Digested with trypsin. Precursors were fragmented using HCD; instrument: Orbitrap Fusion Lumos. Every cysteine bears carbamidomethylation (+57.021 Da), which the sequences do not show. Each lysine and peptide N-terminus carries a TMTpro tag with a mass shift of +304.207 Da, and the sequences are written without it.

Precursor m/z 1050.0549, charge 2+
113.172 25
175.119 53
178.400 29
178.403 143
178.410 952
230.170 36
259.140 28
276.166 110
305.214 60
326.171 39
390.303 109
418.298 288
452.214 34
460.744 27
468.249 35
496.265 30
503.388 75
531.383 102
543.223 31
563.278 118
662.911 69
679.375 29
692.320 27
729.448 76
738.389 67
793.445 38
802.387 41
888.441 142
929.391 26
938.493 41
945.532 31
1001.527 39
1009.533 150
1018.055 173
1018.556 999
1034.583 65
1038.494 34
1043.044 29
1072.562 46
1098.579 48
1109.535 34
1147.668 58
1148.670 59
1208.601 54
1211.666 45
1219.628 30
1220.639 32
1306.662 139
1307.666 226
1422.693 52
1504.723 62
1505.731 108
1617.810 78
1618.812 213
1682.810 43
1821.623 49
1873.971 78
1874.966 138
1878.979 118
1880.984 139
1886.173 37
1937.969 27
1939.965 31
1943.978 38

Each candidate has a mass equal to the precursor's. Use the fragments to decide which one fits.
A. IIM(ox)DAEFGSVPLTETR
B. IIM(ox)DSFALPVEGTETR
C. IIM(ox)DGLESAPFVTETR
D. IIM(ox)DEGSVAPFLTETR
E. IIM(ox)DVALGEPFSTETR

IIM(ox)DSFALPVEGTETR, option B. b and y ions with a match: 6 for A, 14 for B, 7 for C, 6 for D and 6 for E.

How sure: 99%
Matched peaks:
ion	m/z
b1	418.298
precursor-CH4SO++	1018.055
b6-H2O	1009.533
y8	888.441
y12	1306.662
y5	563.278
y2	276.166
a1	390.303
y14-CH4SO isotope	1505.731
b2	531.383
y15-CH4SO	1617.810
b4-CH4SO	729.448
a2	503.388
b7-CH4SO	1034.583
y14-CH4SO	1504.723
whole tag	305.214
b8-CH4SO isotope	1148.670
b8-CH4SO	1147.668
y1	175.119
b7	1098.579
y10	1072.562
b8	1211.666
int. PVE	326.171
y9	1001.527
b4	793.445
y11 isotope	1220.639
y11	1219.628
y2-NH3	259.140
y6	692.320